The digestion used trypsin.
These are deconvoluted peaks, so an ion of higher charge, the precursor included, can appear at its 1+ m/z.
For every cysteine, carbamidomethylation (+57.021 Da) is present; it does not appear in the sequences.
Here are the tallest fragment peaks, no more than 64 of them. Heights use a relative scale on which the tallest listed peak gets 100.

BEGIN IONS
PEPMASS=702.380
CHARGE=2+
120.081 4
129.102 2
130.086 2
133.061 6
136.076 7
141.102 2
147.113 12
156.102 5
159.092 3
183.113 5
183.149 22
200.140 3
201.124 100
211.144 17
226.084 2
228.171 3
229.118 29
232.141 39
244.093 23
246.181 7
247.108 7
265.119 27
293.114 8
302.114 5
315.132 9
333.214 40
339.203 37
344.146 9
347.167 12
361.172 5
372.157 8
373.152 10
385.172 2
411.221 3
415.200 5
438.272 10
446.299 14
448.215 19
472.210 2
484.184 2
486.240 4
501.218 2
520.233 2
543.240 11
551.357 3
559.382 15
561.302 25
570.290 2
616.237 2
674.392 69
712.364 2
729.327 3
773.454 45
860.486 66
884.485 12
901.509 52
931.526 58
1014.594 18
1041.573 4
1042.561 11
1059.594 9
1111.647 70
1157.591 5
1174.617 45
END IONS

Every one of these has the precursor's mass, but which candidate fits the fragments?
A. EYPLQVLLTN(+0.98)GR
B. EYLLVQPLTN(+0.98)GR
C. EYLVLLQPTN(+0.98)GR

A, namely EYPLQVLLTN(+0.98)GR. Totals of matched b and y ions: 10 for A, 6 for B and 5 for C.

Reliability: 0.99
Identified fragments:
ion	m/z
immonium Y	136.076
y2	232.141
a2	265.119
b2	293.114
int(PLQ)	339.203
y3	347.167
b3-H2O	372.157
int(PLQV)	438.272
y4	448.215
int(PLQVL)	551.357
y5	561.302
y6	674.392
b6-H2O	712.364
y7	773.454
y8-NH3	884.485
y8	901.509
y9	1014.594
y10	1111.647